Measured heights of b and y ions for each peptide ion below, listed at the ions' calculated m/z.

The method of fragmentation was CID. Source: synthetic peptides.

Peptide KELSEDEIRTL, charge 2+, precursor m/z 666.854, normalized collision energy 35
233.150, 3 y2
258.145, 9 b2
294.155, 1 b5^2
316.192, 1 y5^2
371.229, 16 b3
389.251, 26 y3
416.190, 1 b7^2
438.227, 1 y7^2
458.261, 6 b4
481.743, 1 y8^2
502.335, 72 y4
538.285, 2 y9^2
550.783, 40 b9^2
587.304, 17 b5
601.307, 14 b10^2
602.806, 2 y10^2
631.377, 65 y5
702.330, 33 b6
746.404, 47 y6
831.373, 28 b7
875.447, 32 y7
944.457, 19 b8
962.479, 90 y8
1075.563, 100 y9
1100.558, 2 b9
1201.606, 1 b10
1204.606, 71 y10

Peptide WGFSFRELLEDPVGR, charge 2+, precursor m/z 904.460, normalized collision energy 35
331.209, 1 y3
391.176, 1 b3
393.211, 1 y7^2
428.262, 83 y4
455.714, 1 b7^2
478.208, 1 b4
512.256, 1 b8^2
514.275, 1 y9^2
543.289, 6 y5
568.798, 1 b9^2
592.325, 1 y10^2
625.277, 1 b5
633.319, 1 b10^2
665.859, 1 y11^2
672.331, 1 y6
690.833, 1 b11^2
709.375, 1 y12^2
739.359, 1 b12^2
781.378, 2 b6
782.910, 1 y13^2
785.415, 2 y7
788.893, 1 b13^2
811.420, 1 y14^2
817.404, 1 b14^2
898.499, 1 y8
910.421, 1 b7
1023.505, 1 b8
1027.542, 2 y9
1136.589, 2 b9
1183.643, 1 y10
1265.631, 11 b10
1330.711, 1 y11
1380.658, 100 b11
1417.743, 1 y12
1477.711, 1 b12
1576.779, 1 b13
1633.801, 1 b14

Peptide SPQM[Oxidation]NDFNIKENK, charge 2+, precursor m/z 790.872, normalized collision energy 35
261.156, 5 y2
313.151, 14 b3
373.214, 14 y6^2
390.198, 16 y3
460.186, 13 b4
504.261, 10 y8^2
518.293, 34 y4
561.283, 39 y9^2
574.229, 12 b5
596.277, 4 b10^2
631.377, 16 y5
689.256, 25 b6
698.830, 32 y11^2
717.820, 22 b12^2
745.420, 33 y6
747.356, 100 y12^2
836.324, 1 b7
892.489, 29 y7
950.367, 6 b8
1007.516, 17 y8
1063.451, 21 b9
1121.559, 11 y9
1191.546, 7 b10
1268.594, 9 y10
1320.589, 8 b11
1396.653, 5 y11
1434.632, 4 b12

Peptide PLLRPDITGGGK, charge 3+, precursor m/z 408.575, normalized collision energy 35
131.081, 1 y3^2
147.113, 1 y1
159.592, 1 y4^2
204.134, 1 y2
210.116, 1 y5^2
211.144, 6 b2
240.668, 1 b4^2
261.156, 1 y3
289.195, 1 b5^2
318.177, 3 y4
324.172, 1 y7^2
324.228, 1 b3
346.708, 9 b6^2
372.698, 1 y8^2
403.250, 1 b7^2
419.225, 3 y5
450.749, 3 y9^2
453.774, 2 b8^2
480.329, 1 b4
482.285, 3 b9^2
507.291, 100 y10^2
510.795, 2 b10^2
532.309, 4 y6
539.306, 3 b11^2
563.833, 58 y11^2
647.336, 1 y7
692.409, 1 b6
744.389, 2 y8
805.493, 1 b7
900.490, 1 y9
906.541, 1 b8
963.562, 1 b9
1020.584, 1 b10

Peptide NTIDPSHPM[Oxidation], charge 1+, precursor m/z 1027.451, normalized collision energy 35
400.165, 4 y3
444.209, 2 b4
487.197, 1 y4
541.262, 1 b5
584.250, 100 y5
628.294, 1 b6
699.277, 11 y6
765.353, 93 b7
812.361, 3 y7
862.405, 7 b8
913.408, 3 y8

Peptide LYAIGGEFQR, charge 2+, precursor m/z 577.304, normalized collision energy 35
175.119, 2 y1
277.155, 25 b2
303.178, 3 y2
347.169, 1 y6^2
348.192, 40 b3
403.711, 1 y7^2
439.230, 7 y8^2
450.246, 5 y3
461.276, 23 b4
518.297, 12 b5
520.762, 3 y9^2
636.310, 24 y5
693.331, 100 y6
704.361, 4 b7
806.416, 33 y7
851.430, 2 b8
877.453, 64 y8
979.488, 5 b9
1040.516, 2 y9

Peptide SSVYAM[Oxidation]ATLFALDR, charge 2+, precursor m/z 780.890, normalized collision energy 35
274.140, 3 b3
290.146, 13 y2
403.230, 26 y3
418.237, 1 y7^2
437.203, 5 b4
474.267, 58 y4
508.240, 7 b5
527.273, 3 y9^2
562.792, 6 y10^2
621.336, 100 y5
644.324, 43 y11^2
655.276, 6 b6
693.858, 17 y12^2
726.313, 14 b7
734.420, 40 y6
737.374, 3 y13^2
827.360, 6 b8
835.467, 57 y7
906.504, 56 y8
940.444, 16 b9
1053.540, 61 y9
1087.513, 17 b10
1124.577, 55 y10
1158.550, 10 b11
1271.634, 8 b12
1287.640, 23 y11
1386.661, 5 b13
1386.709, 5 y12

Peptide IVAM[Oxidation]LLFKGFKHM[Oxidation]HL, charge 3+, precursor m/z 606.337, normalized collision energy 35
213.160, 5 b2
269.161, 2 y2
277.131, 1 y4^2
284.197, 1 b3
341.179, 1 y5^2
416.196, 2 y3
431.232, 1 b4
443.224, 2 y7^2
466.786, 1 b8^2
495.296, 1 b9^2
507.271, 2 y8^2
544.316, 2 b5
553.255, 10 y4
568.830, 28 b10^2
580.805, 3 y9^2
632.878, 1 b11^2
637.347, 4 y10^2
657.400, 1 b6
681.350, 1 y5
693.889, 10 y11^2
701.407, 1 b12^2
767.407, 8 y12^2
774.925, 5 b13^2
802.926, 100 y13^2
828.419, 1 y6
843.455, 6 b14^2
852.460, 15 y14^2
885.440, 1 y7
932.564, 1 b8
989.585, 1 b9
1013.535, 1 y8
1136.654, 1 b10
1160.603, 1 y9
1264.749, 1 b11
1273.687, 1 y10

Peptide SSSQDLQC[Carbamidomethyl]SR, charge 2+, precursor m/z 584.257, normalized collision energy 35
175.071, 21 b2
175.119, 21 y1
262.103, 59 b3
262.151, 59 y2
332.166, 3 y5^2
390.162, 13 b4
422.182, 46 y3
453.709, 25 y7^2
497.225, 100 y8^2
505.189, 31 b5
540.741, 33 y9^2
550.240, 65 y4
618.273, 22 b6
663.324, 29 y5
746.332, 21 b7
778.351, 59 y6
906.362, 100 b8
906.410, 100 y7
993.394, 38 b9
993.442, 38 y8

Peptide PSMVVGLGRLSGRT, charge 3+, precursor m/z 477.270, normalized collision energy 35
167.098, 6 y3^2
185.092, 67 b2
267.156, 2 y5^2
276.167, 4 y2
316.133, 8 b3
333.188, 2 y3
345.206, 4 y6^2
373.717, 7 y7^2
415.201, 17 b4
420.220, 15 y4
430.259, 7 y8^2
449.252, 27 b9^2
458.770, 56 y9^2
505.794, 3 b10^2
508.304, 69 y10^2
514.269, 11 b5
533.304, 4 y5
549.310, 22 b11^2
557.838, 58 y11^2
571.291, 2 b6
623.358, 73 y12^2
655.872, 66 b13^2
666.874, 100 y13^2
684.375, 2 b7
689.405, 1 y6
741.396, 2 b8
916.532, 1 y9
1097.614, 1 b11